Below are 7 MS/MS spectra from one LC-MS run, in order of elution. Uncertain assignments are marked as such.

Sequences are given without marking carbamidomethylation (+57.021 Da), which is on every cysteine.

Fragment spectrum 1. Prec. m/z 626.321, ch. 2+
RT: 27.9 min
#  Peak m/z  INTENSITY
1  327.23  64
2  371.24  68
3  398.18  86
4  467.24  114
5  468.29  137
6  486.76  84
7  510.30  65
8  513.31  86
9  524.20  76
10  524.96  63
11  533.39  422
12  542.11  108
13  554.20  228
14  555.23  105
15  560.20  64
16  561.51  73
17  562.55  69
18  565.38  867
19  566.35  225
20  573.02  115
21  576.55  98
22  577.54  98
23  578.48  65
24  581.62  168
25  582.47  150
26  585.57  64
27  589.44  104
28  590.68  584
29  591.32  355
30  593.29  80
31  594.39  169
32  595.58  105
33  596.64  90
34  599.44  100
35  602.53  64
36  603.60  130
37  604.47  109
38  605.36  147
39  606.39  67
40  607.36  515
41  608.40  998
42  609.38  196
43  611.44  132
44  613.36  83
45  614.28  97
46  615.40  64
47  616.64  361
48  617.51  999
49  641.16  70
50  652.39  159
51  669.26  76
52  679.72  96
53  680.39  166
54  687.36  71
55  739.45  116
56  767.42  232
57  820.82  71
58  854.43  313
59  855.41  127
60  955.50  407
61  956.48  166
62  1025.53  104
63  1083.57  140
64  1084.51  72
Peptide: not identified

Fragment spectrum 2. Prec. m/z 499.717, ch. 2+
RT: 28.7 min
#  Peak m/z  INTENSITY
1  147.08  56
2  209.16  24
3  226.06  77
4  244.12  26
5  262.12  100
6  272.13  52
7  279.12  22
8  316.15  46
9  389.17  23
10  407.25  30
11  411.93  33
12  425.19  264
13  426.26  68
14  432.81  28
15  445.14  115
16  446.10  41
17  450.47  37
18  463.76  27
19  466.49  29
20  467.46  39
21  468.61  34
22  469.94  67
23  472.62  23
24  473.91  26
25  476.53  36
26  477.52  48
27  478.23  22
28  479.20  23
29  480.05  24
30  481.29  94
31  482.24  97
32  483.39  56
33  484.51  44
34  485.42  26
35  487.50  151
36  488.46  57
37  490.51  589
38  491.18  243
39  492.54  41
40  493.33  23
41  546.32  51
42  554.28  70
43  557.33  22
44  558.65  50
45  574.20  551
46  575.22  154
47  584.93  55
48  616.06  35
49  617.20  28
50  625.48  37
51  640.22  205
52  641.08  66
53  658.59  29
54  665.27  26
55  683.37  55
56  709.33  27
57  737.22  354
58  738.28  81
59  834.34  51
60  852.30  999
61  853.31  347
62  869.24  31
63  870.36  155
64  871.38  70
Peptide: (fo)-MREEYDK [0.85]
Bond coverage: 5 of 6
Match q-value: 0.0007
Fragment annotation: 147.08 = y1 | 244.12 = y2-H2O | 262.12 = y2 | 316.15 = b2 | 407.25 = y3-H2O | 425.19 = y3 | 426.26 = y3 13C | 445.14 = b3 | 446.10 = b3 13C | 490.51 = precursor-H2O++ | 554.28 = y4 | 574.20 = b4 | 575.22 = b4 13C | 665.27 = y5-H2O | 737.22 = b5 | 738.28 = b5 13C | 834.34 = b6-H2O | 852.30 = b6 | 853.31 = b6 13C

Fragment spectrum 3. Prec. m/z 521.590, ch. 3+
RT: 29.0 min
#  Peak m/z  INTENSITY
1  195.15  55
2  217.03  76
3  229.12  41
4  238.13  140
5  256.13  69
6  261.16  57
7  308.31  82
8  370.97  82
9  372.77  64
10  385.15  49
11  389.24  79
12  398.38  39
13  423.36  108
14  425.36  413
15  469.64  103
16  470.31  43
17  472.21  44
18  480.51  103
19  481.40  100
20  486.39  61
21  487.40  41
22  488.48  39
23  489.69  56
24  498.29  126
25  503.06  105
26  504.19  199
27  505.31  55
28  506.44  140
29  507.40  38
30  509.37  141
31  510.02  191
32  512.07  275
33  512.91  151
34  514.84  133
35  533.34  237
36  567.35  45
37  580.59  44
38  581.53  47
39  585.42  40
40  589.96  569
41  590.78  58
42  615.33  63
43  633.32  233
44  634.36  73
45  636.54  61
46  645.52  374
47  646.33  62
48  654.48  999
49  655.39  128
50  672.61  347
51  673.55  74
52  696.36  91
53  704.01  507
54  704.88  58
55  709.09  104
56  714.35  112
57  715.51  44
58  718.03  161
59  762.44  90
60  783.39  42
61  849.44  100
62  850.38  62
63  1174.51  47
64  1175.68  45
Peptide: (fo)-KVELSESEEDKGGK [0.85]
Bond coverage: 12 of 13
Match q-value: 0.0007
Fragment annotation: 195.15 = y4++ | 238.13 = b2-H2O | 256.13 = b2 | 261.16 = y3 | 385.15 = b3 | 389.24 = y4 | 425.36 = y8++ | 469.64 = y13+++ | 486.39 = y5-H2O | 489.69 = y9++ | 498.29 = b4 | 504.19 = y5 | 505.31 = y5 13C | 533.34 = y10++ | 567.35 = b5-H2O | 585.42 = b5 | 589.96 = y11++ | 615.33 = y6-H2O | 633.32 = y6 | 634.36 = y6 13C | 645.52 = y12-H2O++ | 654.48 = y12++ | 696.36 = b6-H2O | 704.01 = y13++ | 709.09 = b13++ | 714.35 = b6 | 715.51 = b6 13C | 762.44 = y7 | 783.39 = b7-H2O | 849.44 = y8 | 850.38 = y8 13C | 1174.51 = b10

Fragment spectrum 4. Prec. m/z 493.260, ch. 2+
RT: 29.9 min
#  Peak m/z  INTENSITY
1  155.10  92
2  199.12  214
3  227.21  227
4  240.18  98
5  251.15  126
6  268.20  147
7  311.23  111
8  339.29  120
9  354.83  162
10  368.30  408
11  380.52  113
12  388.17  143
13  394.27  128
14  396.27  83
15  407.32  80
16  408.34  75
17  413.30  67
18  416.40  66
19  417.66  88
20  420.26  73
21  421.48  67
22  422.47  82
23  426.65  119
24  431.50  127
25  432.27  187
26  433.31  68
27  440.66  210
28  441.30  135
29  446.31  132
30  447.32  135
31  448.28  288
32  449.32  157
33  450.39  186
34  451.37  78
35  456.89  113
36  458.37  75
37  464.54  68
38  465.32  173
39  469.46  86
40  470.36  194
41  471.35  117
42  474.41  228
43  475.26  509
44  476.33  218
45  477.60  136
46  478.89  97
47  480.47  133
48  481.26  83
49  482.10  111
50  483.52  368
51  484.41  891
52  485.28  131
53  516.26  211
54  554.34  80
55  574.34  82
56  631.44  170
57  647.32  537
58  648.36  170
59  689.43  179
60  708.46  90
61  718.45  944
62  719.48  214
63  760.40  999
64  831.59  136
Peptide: GPIAMQSGPK [0.99]
Bond coverage: 5 of 9
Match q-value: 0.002
Fragment annotation: 155.10 = b2 | 227.21 = y2-NH3 | 240.18 = a3 | 268.20 = b3 | 311.23 = a4 | 339.29 = b4 | 388.17 = y4 | 407.32 = y8-H2O++ | 416.40 = y8++ | 470.36 = b5 | 484.41 = precursor-H2O++ | 516.26 = y5 | 647.32 = y6 | 648.36 = y6 13C | 718.45 = y7 | 719.48 = y7 13C | 831.59 = y8

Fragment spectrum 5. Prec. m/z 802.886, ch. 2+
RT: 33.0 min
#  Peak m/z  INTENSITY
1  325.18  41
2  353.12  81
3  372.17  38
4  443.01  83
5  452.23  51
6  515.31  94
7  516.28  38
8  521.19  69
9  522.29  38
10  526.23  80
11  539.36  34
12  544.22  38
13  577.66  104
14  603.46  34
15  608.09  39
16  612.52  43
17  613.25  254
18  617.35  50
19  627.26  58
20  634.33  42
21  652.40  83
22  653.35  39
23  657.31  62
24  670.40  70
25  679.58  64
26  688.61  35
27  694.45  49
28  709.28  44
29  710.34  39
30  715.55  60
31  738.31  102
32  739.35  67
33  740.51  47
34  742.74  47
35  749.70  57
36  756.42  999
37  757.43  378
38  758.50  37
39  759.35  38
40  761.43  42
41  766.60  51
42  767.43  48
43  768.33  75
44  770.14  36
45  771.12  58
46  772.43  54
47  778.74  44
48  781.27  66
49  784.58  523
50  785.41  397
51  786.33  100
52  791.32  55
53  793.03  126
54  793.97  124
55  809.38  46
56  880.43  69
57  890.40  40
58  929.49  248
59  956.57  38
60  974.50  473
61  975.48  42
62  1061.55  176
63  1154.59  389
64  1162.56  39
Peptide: no reliable match

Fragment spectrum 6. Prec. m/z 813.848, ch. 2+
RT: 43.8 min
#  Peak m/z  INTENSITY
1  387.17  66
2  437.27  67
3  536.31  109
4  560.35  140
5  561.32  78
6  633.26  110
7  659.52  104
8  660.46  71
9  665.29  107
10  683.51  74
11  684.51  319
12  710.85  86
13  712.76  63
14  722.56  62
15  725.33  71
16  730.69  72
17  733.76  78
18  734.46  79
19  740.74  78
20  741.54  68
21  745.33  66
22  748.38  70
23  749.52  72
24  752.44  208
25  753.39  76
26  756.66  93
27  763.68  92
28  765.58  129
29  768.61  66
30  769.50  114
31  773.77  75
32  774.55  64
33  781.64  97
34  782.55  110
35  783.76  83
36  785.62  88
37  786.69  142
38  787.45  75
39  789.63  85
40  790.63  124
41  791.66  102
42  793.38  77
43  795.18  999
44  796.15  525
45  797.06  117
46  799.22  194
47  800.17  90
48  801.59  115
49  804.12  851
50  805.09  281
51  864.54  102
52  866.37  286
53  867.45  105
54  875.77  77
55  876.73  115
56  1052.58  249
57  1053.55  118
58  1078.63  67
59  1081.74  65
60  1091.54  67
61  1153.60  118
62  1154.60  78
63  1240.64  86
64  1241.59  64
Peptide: (fo)-KDDSTWNSEVMMR [0.60] / KDDS(fo)TWNSEVMMR [0.05]
Positional isomers that this scan does not fully resolve.
Fragment annotation for the leading candidate: 387.17 = b3 | 437.27 = y3 | 536.31 = y4 | 665.29 = y5 | 734.46 = y6-H2O | 752.44 = y6 | 753.39 = y6 13C | 866.37 = y7 | 867.45 = y7 13C | 1052.58 = y8 | 1053.55 = y8 13C | 1091.54 = b9 | 1153.60 = y9 | 1154.60 = y9 13C | 1240.64 = y10 | 1241.59 = y10 13C

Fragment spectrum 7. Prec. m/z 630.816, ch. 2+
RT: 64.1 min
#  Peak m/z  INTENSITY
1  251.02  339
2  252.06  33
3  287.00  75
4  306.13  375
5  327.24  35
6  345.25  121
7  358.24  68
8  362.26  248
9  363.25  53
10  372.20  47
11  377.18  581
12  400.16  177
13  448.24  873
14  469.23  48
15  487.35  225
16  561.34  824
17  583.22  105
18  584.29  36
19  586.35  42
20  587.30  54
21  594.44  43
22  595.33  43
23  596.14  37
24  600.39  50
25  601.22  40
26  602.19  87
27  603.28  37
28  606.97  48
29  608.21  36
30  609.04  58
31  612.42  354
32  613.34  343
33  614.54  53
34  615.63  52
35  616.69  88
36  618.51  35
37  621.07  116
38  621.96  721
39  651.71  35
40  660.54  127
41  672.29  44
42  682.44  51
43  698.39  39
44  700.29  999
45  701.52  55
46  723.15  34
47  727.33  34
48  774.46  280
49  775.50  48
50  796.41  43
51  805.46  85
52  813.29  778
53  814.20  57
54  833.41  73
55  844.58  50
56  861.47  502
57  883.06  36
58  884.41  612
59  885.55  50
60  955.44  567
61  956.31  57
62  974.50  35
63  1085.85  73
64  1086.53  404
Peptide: (fo)-EELSNVLAAMR [0.90]
Bond coverage: 9 of 10
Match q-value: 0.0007
Fragment annotation: 287.00 = b2 | 306.13 = y2 | 372.20 = a3 | 377.18 = y3 | 400.16 = b3 | 448.24 = y4 | 469.23 = b4-H2O | 487.35 = b4 | 561.34 = y5 | 583.22 = b5-H2O | 601.22 = b5 | 621.96 = precursor-H2O++ | 660.54 = y6 | 672.29 = a6 | 700.29 = b6 | 774.46 = y7 | 775.50 = y7 13C | 796.41 = b7-NH3 | 813.29 = b7 | 814.20 = b7 13C | 861.47 = y8 | 884.41 = b8 | 885.55 = b8 13C | 955.44 = b9 | 956.31 = b9 13C | 974.50 = y9 | 1086.53 = b10

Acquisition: Sample organism: Homo sapiens. Recorded for this sample: strain: JVM-3; material: cells; treatment: Siglec-7(R124A)-Fc binding-deficient control bait; extract: streptavidin pull-down of proximity-biotinylated proteins. Protease used: trypsin. The measurements used LTQ Orbitrap Elite as the mass spectrometer and CID for fragmentation. Fragment m/z values are accurate only to about 0.5.